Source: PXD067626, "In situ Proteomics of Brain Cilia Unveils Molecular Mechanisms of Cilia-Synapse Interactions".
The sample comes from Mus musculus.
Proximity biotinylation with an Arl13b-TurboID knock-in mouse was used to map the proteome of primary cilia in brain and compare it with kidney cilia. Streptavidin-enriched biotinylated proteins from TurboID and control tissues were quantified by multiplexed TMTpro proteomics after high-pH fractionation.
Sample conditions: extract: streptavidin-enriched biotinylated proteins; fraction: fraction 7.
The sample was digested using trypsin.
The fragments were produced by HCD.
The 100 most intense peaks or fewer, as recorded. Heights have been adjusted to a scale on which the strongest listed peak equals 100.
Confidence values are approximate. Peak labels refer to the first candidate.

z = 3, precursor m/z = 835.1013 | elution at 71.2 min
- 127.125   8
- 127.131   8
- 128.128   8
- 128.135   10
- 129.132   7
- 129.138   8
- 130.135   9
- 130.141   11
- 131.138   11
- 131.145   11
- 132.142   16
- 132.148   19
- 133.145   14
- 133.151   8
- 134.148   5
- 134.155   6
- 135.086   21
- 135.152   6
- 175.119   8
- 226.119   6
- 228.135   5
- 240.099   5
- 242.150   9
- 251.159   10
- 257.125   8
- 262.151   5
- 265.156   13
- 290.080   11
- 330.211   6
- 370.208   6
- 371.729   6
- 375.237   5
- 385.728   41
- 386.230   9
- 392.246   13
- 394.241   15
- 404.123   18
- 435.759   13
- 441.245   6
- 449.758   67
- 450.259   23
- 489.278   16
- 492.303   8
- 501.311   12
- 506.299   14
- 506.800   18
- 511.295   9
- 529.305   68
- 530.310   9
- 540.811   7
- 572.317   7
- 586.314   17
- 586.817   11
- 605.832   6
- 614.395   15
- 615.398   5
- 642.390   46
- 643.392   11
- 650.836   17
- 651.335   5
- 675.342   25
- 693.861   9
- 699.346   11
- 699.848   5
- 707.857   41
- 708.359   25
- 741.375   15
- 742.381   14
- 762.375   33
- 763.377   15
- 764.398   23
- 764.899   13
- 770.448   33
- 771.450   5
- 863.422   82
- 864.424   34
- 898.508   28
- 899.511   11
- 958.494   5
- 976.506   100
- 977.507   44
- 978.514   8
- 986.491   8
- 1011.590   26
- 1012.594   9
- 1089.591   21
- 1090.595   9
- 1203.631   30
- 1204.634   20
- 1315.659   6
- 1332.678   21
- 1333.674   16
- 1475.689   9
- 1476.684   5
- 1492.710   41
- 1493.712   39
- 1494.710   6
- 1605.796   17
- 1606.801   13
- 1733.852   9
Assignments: 175.119 [y1]; 262.151 [y2]; 375.237 [y3]; 489.278 [y4]; 675.342 [y6]; 762.375 [y7]; 863.422 [y8]; 976.506 [y9]; 1089.591 [y10]; 1203.631 [y11]; 1332.678 [y12]; 1492.710 [y13]; 1605.796 [y14]; 1733.852 [y15]; 392.246 [b1]; 529.305 [b2]; 265.156 [b2^2]; 642.390 [b3]; 770.448 [b4]; 385.728 [b4^2]; 898.508 [b5]; 449.758 [b5^2]; 1011.590 [b6]; 506.299 [b6^2]; 586.314 [b7^2]; 650.836 [b8^2]; 707.857 [b9^2]; 764.398 [b10^2]; 958.494 [y9-H2O]; 1315.659 [y12-NH3]; 1475.689 [y13-NH3]; 511.295 [b2-H2O]; 441.245 [b5-NH3^2]; 699.346 [b9-NH3^2]; 501.311 [a2]; 614.395 [a3]; 228.135 [int NI]; 242.150 [int IQ]; 257.125 [int QQ]; 290.080 [int C[Carbamidomethyl]E]; 370.208 [int IQQ]; 404.123 [int C[Carbamidomethyl]EN]; 127.125 [tag reporter]; 127.131 [tag reporter]; 128.128 [tag reporter]; 128.135 [tag reporter]; 129.132 [tag reporter]; 129.138 [tag reporter]; 130.135 [tag reporter]; 130.141 [tag reporter]; 131.138 [tag reporter]; 131.145 [tag reporter]; 132.142 [tag reporter]; 132.148 [tag reporter]; 133.145 [tag reporter]; 133.151 [tag reporter]; 134.148 [tag reporter]; 134.155 [tag reporter]; 135.152 [tag reporter]; 386.230 [b4^2 M+1]; 450.259 [b5^2 M+1]; 506.800 [b6^2 M+1]; 530.310 [b2 M+1]; 586.817 [b7^2 M+1]; 615.398 [a3 M+1]; 643.392 [b3 M+1]; 651.335 [b8^2 M+1]; 699.848 [b9-NH3^2 M+1]; 708.359 [b9^2 M+1]; 763.377 [y7 M+1]; 764.899 [b10^2 M+1]; 771.450 [b4 M+1]; 864.424 [y8 M+1]; 899.511 [b5 M+1]; 977.507 [y9 M+1]; 978.514 [y9 M+2]; 1012.594 [b6 M+1]; 1090.595 [y10 M+1]; 1204.634 [y11 M+1]; 1333.674 [y12 M+1]; 1476.684 [y13-NH3 M+1]; 1493.712 [y13 M+1]; 1494.710 [y13 M+2]; 1606.801 [y14 M+1]
Best match: [TMTpro]-SHIQQIC[Carbamidomethyl]ENILTSGENLSR [confident]
Formula: C98[13C]7H176N30[15N]2O36S; Matched intensity: 91%; Bond coverage: 17 of 18; Taxon: Mus musculus; Termini: one end was not made by the enzyme